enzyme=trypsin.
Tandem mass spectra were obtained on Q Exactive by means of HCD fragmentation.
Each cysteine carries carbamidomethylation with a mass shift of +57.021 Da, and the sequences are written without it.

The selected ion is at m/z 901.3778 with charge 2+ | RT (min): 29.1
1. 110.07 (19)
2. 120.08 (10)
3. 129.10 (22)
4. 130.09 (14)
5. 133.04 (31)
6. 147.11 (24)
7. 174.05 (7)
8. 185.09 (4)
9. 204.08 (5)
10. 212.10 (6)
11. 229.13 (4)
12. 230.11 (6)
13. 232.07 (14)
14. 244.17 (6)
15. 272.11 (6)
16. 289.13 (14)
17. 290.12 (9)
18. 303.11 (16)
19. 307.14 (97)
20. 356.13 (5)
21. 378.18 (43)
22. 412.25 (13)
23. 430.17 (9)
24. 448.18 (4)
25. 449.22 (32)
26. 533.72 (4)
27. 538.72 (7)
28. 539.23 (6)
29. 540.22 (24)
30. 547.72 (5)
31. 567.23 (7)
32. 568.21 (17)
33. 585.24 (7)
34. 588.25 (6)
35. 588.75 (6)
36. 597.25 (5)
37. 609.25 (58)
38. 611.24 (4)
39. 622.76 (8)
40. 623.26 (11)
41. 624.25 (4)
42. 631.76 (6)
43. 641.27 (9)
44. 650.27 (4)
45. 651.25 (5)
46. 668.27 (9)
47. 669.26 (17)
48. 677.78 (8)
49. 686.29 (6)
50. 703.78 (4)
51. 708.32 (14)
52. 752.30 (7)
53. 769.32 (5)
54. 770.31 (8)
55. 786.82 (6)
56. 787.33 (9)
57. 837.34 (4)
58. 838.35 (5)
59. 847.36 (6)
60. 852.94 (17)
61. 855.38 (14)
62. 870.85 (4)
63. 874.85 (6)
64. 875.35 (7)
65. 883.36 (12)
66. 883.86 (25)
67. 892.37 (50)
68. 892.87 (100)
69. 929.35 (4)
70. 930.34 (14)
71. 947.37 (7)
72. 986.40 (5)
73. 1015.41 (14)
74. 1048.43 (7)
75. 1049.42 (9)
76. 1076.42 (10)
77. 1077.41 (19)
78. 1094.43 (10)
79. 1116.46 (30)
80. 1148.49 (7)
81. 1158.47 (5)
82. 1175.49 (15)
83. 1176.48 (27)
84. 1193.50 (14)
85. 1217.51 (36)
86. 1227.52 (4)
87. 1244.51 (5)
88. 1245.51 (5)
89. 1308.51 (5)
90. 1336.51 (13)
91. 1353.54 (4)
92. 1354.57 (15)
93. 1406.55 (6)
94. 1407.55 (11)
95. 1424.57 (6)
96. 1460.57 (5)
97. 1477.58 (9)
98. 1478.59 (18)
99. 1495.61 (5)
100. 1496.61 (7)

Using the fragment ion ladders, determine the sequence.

Neutral precursor mass: 1800.741 Da, from m/z 901.3778 at charge 2+.

y ladder as read from the C-terminus, with water plus a proton (19.018) as the base:
y1 147.11: +128.09 = K
y2 307.14: +160.03 = C(+57.02)
y3 378.18: +71.04 = A
y4 449.22: +71.04 = A
y5 609.25: +160.03 = C(+57.02)
y6 708.32: +99.07 = V
y7 855.38: +147.06 = F
y8 1015.41: +160.03 = C(+57.02)
y9 1116.46: +101.05 = T
y10 1217.51: +101.05 = T
y11 1354.57: +137.06 = H
Last y -> MH+ (whole peptide): 447.18 = a gap, left open

We read the b series from the N-terminus, starting from a proton (1.007):
b2 230.11: +229.10 = a gap (could be Q + T, in either order)
b(n) 448.18: +218.07 = a gap (could be A + M(+15.99), or M + S, in either order)
b(n) 585.24: +137.06 = H
b(n) 686.29: +101.05 = T
b(n) 787.33: +101.04 = T
b(n) 947.37: +160.04 = C(+57.02)
b(n) 1094.43: +147.06 = F
b(n) 1193.50: +99.07 = V
b(n) 1353.54: +160.04 = C(+57.02)
b(n) 1424.57: +71.03 = A
b(n) 1495.61: +71.04 = A
MH+ minus water minus the last b ion: 288.13 = a gap (could be C(+57.02) + K, in either order)

Putting the steps together: [229.10 Da][218.07 Da]HTTCFVCAACK. This is not a full sequence.

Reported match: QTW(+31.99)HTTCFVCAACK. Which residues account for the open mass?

229.10 Da is QT, whose residues add up to 229.106.
218.07 Da is W(+31.99), whose residues add up to 218.069.
Total: 1800.738 Da calculated, 1800.741 Da from the precursor.

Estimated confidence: strong, 90%
Fragment matches:
110.07,imm H
120.08,imm F
129.10,y_1-18
130.09,y_1-17
133.04,imm C(cam)
147.11,y_1
204.08,int CA-28
212.10,b_2-18
230.11,b_2
232.07,int CA
289.13,y_2-18
290.12,y_2-17
303.11,int CAA
307.14,y_2
356.13,int W(+31.99)H
378.18,y_3
430.17,b_3-18
448.18,b_3
449.22,y_4
538.72,b_8-18(2+)
547.72,b_8(2+)
567.23,b_4-18
568.21,b_4-17
585.24,b_4
588.25,b_9-18(2+)
588.75,b_9-17(2+)
597.25,b_9(2+)
609.25,y_5
669.26,b_5-17
677.78,y_11(2+)
686.29,b_5
703.78,b_11-18(2+)
708.32,y_6
770.31,b_6-17
786.82,y_12(2+)
787.33,b_6
837.34,y_13(2+)
838.35,y_7-17
855.38,y_7
892.37,p-18(2+)
892.87,p-17(2+)
929.35,b_7-18
930.34,b_7-17
947.37,b_7
1015.41,y_8
1076.42,b_8-18
1077.41,b_8-17
1094.43,b_8
1116.46,y_9
1175.49,b_9-18
1176.48,b_9-17
1193.50,b_9
1217.51,y_10
1336.51,b_10-17
1353.54,b_10
1354.57,y_11
1406.55,b_11-18
1407.55,b_11-17
1424.57,b_11
1477.58,b_12-18
1478.59,b_12-17
1495.61,b_12
1496.61,b_12 isotope